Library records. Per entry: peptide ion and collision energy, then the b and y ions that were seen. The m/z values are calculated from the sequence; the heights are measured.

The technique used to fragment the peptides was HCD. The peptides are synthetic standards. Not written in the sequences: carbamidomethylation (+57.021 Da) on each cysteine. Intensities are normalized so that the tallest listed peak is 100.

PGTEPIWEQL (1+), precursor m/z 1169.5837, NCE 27
385.172 47 b4
482.225 13 b5
595.309 56 b6
781.388 49 b7
785.419 100 y6
910.430 54 b8
1038.489 28 b9

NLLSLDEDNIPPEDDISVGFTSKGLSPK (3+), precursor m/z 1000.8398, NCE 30
147.113 2 y1
228.134 29 b2
244.166 13 y2
331.198 7 y3
341.218 20 b3
428.250 6 b4
501.303 5 y5
511.287 3 y10²⁺
629.398 2 y6
716.430 5 y7
785.404 2 b7
817.478 6 y8
840.428 1 y16²⁺
888.954 8 y17²⁺
900.431 8 b8
937.481 100 y18²⁺
994.023 2 y19²⁺
1021.568 15 y10
1051.044 1 y20²⁺
1120.636 4 y11
1127.558 4 b10
1173.079 2 y22²⁺
1207.668 8 y12
1320.752 4 y13
1435.779 2 y14
1550.806 2 y15
1679.849 1 y16
1776.901 3 y17
1873.954 9 y18

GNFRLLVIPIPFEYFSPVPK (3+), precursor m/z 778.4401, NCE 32
147.113 18 y1
244.166 50 y2
440.287 15 y4
457.285 11 b8²⁺
505.811 29 b9²⁺
527.319 20 y5
605.811 71 y10²⁺
674.387 17 y6
701.409 12 b6
800.478 68 b7
837.451 32 y7
913.562 93 b8
966.493 38 y8
1010.615 5 b9
1113.562 22 y9
1123.699 71 b10
1210.614 100 y10
1420.751 15 y12

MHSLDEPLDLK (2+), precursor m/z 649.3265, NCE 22
147.113 6 y1
260.197 31 y2
269.107 100 b2
356.139 13 b3
375.224 4 y3
469.223 5 b4
519.732 3 b9²⁺
583.806 36 y10²⁺
584.250 3 b5
585.361 12 y5
713.292 11 b6
714.403 11 y6
829.430 11 y7
923.429 4 b8
942.514 12 y8
1029.546 82 y9
1038.456 20 b9
1151.540 4 b10
1166.605 3 y10

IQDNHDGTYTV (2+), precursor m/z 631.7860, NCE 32
110.071 4 imm. H
118.086 26 y1
219.134 100 y2
242.150 26 b2
441.191 10 b8²⁺
573.247 8 b10²⁺
608.279 15 b5
723.306 25 b6
780.327 13 b7
792.352 6 y7
881.375 74 b8
1021.422 22 y9
1044.438 38 b9
1145.486 7 b10

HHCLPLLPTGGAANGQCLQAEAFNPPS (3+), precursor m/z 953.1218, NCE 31
203.103 42 y2
275.125 10 b2
300.155 100 y3
414.198 4 y4
435.156 4 b3
548.240 16 b4
758.377 13 b6
871.461 41 b7
892.920 4 b17²⁺
949.462 3 b18²⁺
1013.491 5 b19²⁺
1049.010 3 b20²⁺
1069.561 3 b9
1113.531 6 b21²⁺
1126.583 2 b10
1149.049 4 b22²⁺
1254.641 4 b12
1279.605 2 b24²⁺
1439.721 2 b14
1624.801 2 b16

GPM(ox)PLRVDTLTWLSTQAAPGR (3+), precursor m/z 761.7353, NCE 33
155.081 3 b2
165.100 1 y3²⁺
175.119 9 y1
232.140 3 y2
300.167 5 y6²⁺
302.117 5 b3
329.193 48 y3
350.690 2 y7²⁺
400.230 36 y4
441.729 2 b8²⁺
471.267 48 y5
492.253 5 b9²⁺
512.254 2 b5
548.795 5 b10²⁺
599.318 34 b11²⁺
599.326 34 y6
668.355 4 b6
692.358 5 b12²⁺
700.374 32 y7
701.378 9 y13²⁺
748.900 2 b13²⁺
767.423 2 b7
787.406 100 y8
882.450 8 b8
900.490 30 y9
983.498 6 b9
991.545 8 y18²⁺
1086.569 12 y10
1096.582 9 b10
1187.617 5 y11
1197.630 16 b11
1383.709 6 b12
1496.793 2 b13

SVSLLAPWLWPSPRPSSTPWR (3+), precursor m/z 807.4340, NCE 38
175.119 37 y1
187.108 26 b2
274.140 19 b3
559.299 6 y4
634.331 19 y11²⁺
727.370 20 y12²⁺
783.912 8 y13²⁺
876.952 11 y14²⁺
925.478 100 y15²⁺
960.997 36 y16²⁺
1017.539 11 y17²⁺
1117.597 10 y19²⁺